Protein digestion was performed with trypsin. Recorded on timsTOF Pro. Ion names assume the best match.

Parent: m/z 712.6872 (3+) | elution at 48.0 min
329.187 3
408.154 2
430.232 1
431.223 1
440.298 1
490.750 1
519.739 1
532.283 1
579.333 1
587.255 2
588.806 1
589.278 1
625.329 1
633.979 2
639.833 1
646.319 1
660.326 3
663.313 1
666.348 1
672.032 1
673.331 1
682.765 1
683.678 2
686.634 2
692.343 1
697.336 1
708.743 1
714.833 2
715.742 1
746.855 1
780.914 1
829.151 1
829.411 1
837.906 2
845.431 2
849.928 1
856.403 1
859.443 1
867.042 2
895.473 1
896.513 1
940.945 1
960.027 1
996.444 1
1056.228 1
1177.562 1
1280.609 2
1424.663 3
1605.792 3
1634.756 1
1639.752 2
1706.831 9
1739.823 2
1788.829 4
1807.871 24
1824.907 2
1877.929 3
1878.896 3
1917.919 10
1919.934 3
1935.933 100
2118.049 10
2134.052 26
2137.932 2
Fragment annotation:
666.348 → y5+
829.411 → y6+ +Y
746.855 → y11++
1605.792 → y12+ +L
1706.831 → y13+ +T
1807.871 → y14+ +T
1878.896 → y15+ +A
1935.933 → y16+ +G
683.678 → y17+++ +I
329.187 → b4+
430.232 → b5+ +T
1917.919 → y16-H2O+
Plausible peptides:
- SIGATTLDEYQKYFEKDK (0.90)
Modified residues: none; Calculated monoisotopic mass: 2135.0423 Da; Share of listed intensity explained: 58%; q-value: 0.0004; Neutral mass: 2135.040 Da; Order not shown by the fragments: D8-K12, F14-K18